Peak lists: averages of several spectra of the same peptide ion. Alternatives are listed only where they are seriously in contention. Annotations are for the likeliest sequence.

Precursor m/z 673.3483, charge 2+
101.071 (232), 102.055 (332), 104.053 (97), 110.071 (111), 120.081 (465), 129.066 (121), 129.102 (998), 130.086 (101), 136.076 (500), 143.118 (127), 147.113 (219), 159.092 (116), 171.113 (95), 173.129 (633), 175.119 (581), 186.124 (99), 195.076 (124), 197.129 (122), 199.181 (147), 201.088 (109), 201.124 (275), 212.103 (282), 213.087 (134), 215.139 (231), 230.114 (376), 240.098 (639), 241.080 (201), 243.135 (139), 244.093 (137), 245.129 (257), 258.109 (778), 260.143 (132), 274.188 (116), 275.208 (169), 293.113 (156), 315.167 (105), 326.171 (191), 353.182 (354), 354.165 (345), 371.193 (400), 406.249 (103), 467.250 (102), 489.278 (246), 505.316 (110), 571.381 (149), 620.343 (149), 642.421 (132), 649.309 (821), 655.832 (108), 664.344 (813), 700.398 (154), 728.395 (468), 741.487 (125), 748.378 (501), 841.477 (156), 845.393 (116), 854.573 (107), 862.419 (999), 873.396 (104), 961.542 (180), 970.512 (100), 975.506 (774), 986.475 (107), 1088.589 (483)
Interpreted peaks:
| m/z | ion |
|---|---|
| 175.12 | y1 +R |
| 274.19 | y2 +V |
| 489.28 | y4 +SQ |
| 649.31 | y5 +C(+57.02) |
| 748.38 | y6 +V |
| 862.42 | y7 +N |
| 975.51 | y8 +L |
| 1088.59 | y9 +I |
| 258.11 | b2 +QE |
| 371.19 | b3 +I |
| 845.39 | y7-NH3 |
| 240.10 | b2-H2O |
| 241.08 | b2-NH3 |
| 353.18 | b3-H2O |
| 354.17 | b3-NH3 |
| 467.25 | b4-NH3 |
| 101.07 | a1 |
| 230.11 | a2 |
| 664.34 | precursor-H2O 2+ |
| 215.14 | internal EI-CO |
| 243.14 | internal EI |
| 315.17 | internal SQV |
| 102.06 | imm E |
Candidates:
#1 QEILNVC(+57.02)SQVR: confident, 99%
Modifications: carbamidomethylation on C7
Molecular formula: C55H96N18O19S
Matched intensity: 54%
Cleavages seen: 8 of 10
Protein: Magnesium-transporting ATPase, P-type 1 (mgtA, P0ABB8)
Location: 472-482
Species: Escherichia coli
Stretches of unproven order: Q1-E2, S8-Q9

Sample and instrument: In terms of species, the sample is from Escherichia coli. Acquired with HCD fragmentation.